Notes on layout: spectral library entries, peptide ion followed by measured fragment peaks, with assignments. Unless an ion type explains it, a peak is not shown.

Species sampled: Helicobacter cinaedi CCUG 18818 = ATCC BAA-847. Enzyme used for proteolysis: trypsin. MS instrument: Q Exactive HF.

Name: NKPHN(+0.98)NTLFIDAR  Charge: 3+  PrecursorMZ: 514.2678
[110.072:14] imm. H
[120.081:24] imm. F
[158.092:6] y1-NH3
[175.119:17] y1
[187.144:6] TL-CO internal
[215.139:6] TL internal
[226.119:8] b2-NH3
[229.128:5] y2-NH3
[233.165:9] LF-CO internal
[235.119:22] PH internal
[246.156:100] y2
[261.161:4] LF internal
[311.171:4] y5++
[344.156:5] y3-NH3
[350.144:3] PHN(+0.98) internal
[353.668:4] b6++
[361.182:21] y3
[395.182:9] b7-H2O++
[404.192:7] b7++
[460.229:4] b4-NH3
[464.188:5] PHN(+0.98)N internal
[474.267:22] y4
[477.258:5] b4
[565.238:6] PHN(+0.98)NT internal
[592.287:6] b5
[601.299:6] y10++
[621.335:74] y5
[678.327:4] a6
[706.330:4] b6
[734.421:12] y6
[789.364:5] b7-H2O
[807.379:5] b7
[835.459:4] y7
[920.454:4] b8
[949.499:8] y8
[1064.535:12] y9
Confidence: probable, 90%
Competing matches: NKPHNN(+0.98)TLFIDAR (unlikely, 5%)